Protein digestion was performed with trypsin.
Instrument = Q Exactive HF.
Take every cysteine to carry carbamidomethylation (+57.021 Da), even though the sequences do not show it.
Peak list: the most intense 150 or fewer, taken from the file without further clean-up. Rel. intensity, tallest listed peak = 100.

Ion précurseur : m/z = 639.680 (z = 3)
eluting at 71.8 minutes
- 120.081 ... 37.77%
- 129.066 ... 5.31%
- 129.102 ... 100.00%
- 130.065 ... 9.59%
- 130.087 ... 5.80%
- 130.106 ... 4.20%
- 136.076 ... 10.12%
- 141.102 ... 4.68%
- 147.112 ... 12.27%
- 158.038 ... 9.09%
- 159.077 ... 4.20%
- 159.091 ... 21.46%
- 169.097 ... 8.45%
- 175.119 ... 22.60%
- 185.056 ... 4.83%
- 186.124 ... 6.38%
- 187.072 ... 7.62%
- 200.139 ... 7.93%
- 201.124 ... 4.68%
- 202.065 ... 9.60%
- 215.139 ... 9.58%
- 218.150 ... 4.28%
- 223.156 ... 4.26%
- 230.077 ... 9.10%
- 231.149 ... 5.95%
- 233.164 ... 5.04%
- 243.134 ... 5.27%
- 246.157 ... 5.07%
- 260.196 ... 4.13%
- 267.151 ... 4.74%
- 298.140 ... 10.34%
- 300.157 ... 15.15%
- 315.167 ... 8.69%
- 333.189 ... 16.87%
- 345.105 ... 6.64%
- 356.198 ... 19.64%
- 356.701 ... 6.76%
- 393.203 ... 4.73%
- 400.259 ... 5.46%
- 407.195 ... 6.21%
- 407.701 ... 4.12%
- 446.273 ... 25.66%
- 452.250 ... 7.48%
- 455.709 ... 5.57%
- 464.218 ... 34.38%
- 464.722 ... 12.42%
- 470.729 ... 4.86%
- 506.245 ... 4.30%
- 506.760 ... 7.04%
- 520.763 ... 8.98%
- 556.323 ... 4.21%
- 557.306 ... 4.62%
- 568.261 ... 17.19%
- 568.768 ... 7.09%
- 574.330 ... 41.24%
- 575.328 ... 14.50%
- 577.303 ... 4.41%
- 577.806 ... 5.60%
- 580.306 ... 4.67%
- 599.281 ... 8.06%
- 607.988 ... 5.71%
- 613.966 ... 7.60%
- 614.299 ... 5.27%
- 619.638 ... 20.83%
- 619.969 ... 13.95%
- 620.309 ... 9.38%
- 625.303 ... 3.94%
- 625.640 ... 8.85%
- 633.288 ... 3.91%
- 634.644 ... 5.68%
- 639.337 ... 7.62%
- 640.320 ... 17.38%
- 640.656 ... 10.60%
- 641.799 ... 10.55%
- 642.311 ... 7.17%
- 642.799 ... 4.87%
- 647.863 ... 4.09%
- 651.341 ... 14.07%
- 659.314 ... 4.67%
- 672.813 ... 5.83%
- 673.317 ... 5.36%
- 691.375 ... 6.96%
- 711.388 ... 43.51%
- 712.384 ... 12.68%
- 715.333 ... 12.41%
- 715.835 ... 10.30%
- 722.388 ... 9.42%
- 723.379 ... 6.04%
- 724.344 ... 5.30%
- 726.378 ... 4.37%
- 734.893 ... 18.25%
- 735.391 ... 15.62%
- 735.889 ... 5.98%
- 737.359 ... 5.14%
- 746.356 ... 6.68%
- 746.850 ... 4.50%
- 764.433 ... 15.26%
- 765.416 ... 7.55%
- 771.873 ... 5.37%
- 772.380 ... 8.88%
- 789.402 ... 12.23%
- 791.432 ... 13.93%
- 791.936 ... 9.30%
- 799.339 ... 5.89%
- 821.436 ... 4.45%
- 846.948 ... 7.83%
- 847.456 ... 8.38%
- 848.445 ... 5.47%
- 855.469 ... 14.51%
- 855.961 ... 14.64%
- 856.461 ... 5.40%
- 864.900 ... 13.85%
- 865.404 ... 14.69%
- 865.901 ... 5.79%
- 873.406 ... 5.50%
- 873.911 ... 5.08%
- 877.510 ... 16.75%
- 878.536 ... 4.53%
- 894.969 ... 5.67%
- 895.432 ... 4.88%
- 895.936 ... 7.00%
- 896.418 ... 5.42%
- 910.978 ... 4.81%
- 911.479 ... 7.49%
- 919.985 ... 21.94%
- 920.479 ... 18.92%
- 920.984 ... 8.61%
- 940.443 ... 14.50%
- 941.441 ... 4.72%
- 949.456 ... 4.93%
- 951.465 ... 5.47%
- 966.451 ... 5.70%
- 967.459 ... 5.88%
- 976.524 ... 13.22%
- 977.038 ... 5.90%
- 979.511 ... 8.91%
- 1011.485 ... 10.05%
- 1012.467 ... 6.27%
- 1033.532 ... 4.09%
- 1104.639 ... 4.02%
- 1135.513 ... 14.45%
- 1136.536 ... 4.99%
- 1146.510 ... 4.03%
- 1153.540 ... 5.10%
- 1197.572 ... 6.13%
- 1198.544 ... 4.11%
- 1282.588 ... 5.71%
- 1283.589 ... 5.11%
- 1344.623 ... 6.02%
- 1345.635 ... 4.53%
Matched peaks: 147.112 y1 +K, 218.150 y2 +A, 452.250 y4 +SF, 580.306 y5 +Q, 651.341 y6 +A, 764.433 y7 +L, 877.510 y8 +L, 1104.639 y10 +NI, 821.436 y15++, 894.969 y16++ +F, 407.195 b7++, 464.218 b8++ +N, 520.763 b9++ +I, 577.303 b10++ +L, 129.102 y1-H2O, 130.087 y1-NH3, 200.139 y2-H2O, 201.124 y2-NH3, 186.124 b3-H2O++, 659.314 b6-NH3, 455.709 b8-NH3++, 120.081 imm. F, 130.106 y1-H2O 13C, 464.722 b8++ 13C, 577.806 b10++ 13C
ID: KFLDDGHNILLAQSFAK
Confidence in the match: 0.99
Modified residues: none
Chemical formula: C88H137N23O25
Theoretical neutral mass: 1916.0156 Da
Explained intensity: 23%
Bonds covered: 11 of 16
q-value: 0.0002
Measured neutral mass: 1916.018 Da
Order not shown by the fragments: L3-H7, S14-F15